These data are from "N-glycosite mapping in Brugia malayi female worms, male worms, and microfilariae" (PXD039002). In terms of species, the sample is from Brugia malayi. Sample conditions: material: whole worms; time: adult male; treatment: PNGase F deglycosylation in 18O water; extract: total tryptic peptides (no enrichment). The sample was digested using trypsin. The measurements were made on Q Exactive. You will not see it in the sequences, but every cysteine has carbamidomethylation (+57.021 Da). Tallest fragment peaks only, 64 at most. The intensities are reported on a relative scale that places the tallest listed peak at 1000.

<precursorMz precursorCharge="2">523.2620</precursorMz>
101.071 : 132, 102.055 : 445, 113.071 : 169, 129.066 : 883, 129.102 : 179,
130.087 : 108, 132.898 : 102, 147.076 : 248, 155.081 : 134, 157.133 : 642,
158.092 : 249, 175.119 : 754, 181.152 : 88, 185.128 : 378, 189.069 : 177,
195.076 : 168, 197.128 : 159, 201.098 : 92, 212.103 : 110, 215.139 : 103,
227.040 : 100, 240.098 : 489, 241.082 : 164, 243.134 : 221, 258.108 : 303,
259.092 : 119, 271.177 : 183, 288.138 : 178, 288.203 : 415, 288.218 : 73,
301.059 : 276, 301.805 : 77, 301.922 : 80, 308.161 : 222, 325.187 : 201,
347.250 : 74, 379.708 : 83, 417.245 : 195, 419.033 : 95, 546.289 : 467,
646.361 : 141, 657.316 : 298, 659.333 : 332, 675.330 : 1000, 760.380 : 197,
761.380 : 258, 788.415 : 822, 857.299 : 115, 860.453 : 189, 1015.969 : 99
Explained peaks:
y1: 175.119
y2: 288.203
y3: 417.245
y4: 546.289
y5: 675.330
y6: 788.415
b2: 258.108
y1-NH3: 158.092
y2-NH3: 271.177
y5-H2O: 657.316
b2-H2O: 240.098
b2-NH3: 241.082
a1: 102.055
int. IE-CO: 215.139
int. IE: 243.134
int. EE: 259.092
Q immonium: 101.071
Putative peptide: EQIEEELR 99%
Error: +0.7 ppm